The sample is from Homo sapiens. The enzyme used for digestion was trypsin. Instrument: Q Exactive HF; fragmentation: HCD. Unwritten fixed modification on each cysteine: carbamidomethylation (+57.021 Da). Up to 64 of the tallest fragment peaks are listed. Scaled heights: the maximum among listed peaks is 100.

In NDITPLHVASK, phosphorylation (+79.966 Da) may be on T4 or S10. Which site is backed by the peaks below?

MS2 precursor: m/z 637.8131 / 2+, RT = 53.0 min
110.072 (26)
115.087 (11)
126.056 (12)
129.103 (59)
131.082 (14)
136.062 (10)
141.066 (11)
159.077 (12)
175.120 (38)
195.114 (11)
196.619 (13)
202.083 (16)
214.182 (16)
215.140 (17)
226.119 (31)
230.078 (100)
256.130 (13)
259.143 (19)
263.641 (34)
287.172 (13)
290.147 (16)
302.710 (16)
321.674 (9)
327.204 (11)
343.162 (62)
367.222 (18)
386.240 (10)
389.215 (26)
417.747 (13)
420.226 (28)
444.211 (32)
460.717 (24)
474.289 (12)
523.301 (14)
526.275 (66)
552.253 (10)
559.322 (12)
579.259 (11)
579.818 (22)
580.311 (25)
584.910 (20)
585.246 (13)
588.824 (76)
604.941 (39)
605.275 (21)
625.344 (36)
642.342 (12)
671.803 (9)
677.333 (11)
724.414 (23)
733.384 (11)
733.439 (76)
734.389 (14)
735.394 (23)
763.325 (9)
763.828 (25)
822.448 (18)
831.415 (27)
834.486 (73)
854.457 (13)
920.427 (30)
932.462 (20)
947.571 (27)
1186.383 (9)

Agreement with b4 at 444.211 and y7 at 831.415 is found for S10 but not for T4. The peptide is NDITPLHVAS[Phospho]K; the site is S10.

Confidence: confident, 99%
Ions assigned: {"831.42": "y7", "932.46": "y8", "230.08": "b2", "343.16": "b3", "444.21": "b4", "129.10": "y1-H2O", "287.17": "y3-H3PO4", "386.24": "y4-H3PO4", "523.30": "y5-H3PO4", "733.44": "y7-H3PO4", "367.22": "y7-H3PO4^2", "834.49": "y8-H3PO4", "417.75": "y8-H3PO4^2", "947.57": "y9-H3PO4", "474.29": "y9-H3PO4^2", "202.08": "a2", "588.82": "parent-H3PO4^2", "110.07": "imm H"}